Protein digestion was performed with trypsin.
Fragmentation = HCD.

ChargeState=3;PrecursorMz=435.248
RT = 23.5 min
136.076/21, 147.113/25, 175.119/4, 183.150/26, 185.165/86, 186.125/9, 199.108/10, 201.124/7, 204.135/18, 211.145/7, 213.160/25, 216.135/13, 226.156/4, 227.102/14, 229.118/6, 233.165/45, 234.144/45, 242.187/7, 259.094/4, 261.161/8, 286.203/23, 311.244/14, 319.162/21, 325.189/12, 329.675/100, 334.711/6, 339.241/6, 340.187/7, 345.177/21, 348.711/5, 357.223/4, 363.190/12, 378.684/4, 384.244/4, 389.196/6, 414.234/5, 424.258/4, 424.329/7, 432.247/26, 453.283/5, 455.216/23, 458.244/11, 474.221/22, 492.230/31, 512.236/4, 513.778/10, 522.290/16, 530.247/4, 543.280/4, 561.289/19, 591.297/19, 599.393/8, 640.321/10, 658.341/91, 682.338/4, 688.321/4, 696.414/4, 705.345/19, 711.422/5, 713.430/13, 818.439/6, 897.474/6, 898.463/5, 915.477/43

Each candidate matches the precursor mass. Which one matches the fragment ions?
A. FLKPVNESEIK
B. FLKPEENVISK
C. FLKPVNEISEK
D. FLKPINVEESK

D fits best. Compare the matched b and y ions: 6 for A, 7 for B, 7 for C and 14 for D.

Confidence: 0.99
Annotation:
y1: 147.113
b3-18^2: 186.125
y2-18: 216.135
a2: 233.165
y2: 234.144
b2: 261.161
internal PIN: 325.189
internal LKP: 339.241
y3-18: 345.177
b6-17^2: 348.711
b6^2: 357.223
y3: 363.190
internal PINV: 424.258
internal KPIN: 453.283
y8^2: 458.244
y4-18: 474.221
y4: 492.230
y9-17^2: 513.778
y9^2: 522.290
y5: 591.297
b5: 599.393
internal PINVEE: 682.338
y6-17: 688.321
b6-17: 696.414
y6: 705.345
b6: 713.430
y7: 818.439
y8-18: 897.474
y8-17: 898.463
y8: 915.477